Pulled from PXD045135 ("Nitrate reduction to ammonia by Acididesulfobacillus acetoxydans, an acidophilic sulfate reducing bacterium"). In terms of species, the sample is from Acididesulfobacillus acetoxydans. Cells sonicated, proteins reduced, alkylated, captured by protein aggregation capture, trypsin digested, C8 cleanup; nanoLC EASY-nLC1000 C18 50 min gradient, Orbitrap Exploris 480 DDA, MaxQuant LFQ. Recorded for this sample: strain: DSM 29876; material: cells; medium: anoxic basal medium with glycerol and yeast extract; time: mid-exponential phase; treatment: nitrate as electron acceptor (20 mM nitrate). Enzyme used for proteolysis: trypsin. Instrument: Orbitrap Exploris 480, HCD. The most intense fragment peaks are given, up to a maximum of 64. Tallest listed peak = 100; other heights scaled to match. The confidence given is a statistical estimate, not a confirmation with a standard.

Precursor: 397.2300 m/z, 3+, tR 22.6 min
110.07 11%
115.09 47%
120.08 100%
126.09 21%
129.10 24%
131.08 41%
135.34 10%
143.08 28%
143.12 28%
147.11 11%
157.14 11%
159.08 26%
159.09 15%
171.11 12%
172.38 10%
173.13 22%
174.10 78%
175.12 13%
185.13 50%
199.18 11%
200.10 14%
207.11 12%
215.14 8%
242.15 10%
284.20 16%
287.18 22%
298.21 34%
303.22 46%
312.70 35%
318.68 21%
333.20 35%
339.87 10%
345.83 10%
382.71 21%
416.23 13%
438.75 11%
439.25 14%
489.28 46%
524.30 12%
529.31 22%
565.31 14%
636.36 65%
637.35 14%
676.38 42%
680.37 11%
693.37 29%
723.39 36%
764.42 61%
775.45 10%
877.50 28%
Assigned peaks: 120.08: imm F, 764.42: y6, 115.09: a2, 303.22: y2, 298.21: LLA internal, 693.37: y5, 877.50: y7, 143.08: b2, 382.71: y6(2+), 284.20: GLL internal, 565.31: y4, 439.25: y7(2+), 200.10: b3, 175.12: y1, 524.30: y9(2+), 242.15: AGL internal
Call: AAGLLAQFDKR, 0.99
Calculated monoisotopic mass: 1188.6615 Da | Matched intensity: 38% | Bonds covered: 8 of 10 | Organism: Acididesulfobacillus acetoxydans | Precursor neutral mass: 1188.668 Da | Stretches of unproven order: F8-D9